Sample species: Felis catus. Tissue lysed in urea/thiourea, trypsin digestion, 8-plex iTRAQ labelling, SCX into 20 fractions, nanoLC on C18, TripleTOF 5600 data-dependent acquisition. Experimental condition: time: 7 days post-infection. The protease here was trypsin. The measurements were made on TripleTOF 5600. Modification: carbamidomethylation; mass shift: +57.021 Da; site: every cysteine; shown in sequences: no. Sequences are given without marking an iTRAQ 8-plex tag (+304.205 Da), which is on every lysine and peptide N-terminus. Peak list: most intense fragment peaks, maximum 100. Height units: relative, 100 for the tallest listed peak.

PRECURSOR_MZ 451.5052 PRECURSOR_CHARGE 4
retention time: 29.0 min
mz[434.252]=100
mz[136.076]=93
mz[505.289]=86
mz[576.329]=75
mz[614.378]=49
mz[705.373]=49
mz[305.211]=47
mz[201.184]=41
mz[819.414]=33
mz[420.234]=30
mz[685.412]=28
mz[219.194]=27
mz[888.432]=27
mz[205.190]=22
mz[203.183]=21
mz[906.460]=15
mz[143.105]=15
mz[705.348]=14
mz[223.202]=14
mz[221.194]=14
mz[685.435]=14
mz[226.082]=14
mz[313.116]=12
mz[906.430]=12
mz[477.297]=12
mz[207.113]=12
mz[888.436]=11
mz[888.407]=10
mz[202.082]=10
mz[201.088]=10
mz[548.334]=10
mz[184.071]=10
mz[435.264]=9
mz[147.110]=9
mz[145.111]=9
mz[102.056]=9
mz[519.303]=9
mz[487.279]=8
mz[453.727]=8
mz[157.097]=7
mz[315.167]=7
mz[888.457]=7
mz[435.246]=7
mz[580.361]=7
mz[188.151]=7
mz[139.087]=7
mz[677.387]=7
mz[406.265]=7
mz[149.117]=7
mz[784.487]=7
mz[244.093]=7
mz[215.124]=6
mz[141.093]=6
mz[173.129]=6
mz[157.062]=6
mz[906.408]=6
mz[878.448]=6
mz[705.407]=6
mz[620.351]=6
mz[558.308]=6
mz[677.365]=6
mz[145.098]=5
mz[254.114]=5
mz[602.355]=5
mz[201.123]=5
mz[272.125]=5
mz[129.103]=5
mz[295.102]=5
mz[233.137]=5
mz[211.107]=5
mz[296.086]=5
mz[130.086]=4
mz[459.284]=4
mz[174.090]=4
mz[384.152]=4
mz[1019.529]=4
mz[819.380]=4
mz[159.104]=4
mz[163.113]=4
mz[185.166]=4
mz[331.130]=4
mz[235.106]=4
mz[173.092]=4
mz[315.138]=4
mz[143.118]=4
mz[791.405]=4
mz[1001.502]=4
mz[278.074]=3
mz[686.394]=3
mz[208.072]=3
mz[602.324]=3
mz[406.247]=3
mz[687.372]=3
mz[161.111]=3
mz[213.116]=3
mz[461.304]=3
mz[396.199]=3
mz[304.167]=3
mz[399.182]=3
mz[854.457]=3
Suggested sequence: EAAENSLVAYK (0.99)
Molecular formula: C66[13C]14H131N19[15N]2O25
Precursor mass error: -6.6 ppm
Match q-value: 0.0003
Source protein: 14-3-3 domain-containing protein (YWHAE, A0ABI8AMS9)
Species: Felis catus
Fragment ions:
* 102.056 = immonium E
* 136.076 = immonium Y
* 173.092 = int. AE-CO
* 173.129 = int. SL-CO
* 184.071 = int. NS-H2O
* 201.088 = int. AE
* 201.123 = int. SL
* 202.082 = int. NS
* 207.113 = int. AY-CO
* 226.082 = int. EN-H2O
* 235.106 = int. AY
* 244.093 = int. EN
* 254.114 = int. AAE-H2O
* 272.125 = int. AAE
* 305.211 = intact tag
* 315.167 = int. NSL
* 406.265 = a1
* 434.252 = b1
* 477.297 = a2
* 487.279 = b2-H2O
* 505.289 = b2
* 548.334 = a3
* 558.308 = b3-H2O
* 576.329 = b3
* 614.378 = y2
* 685.412 = y3
* 687.372 = b4-H2O
* 705.373 = b4
* 784.487 = y4
* 819.414 = b5
* 878.448 = a6
* 888.436 = b6-H2O
* 906.460 = b6
* 1001.502 = b7-H2O
* 1019.529 = b7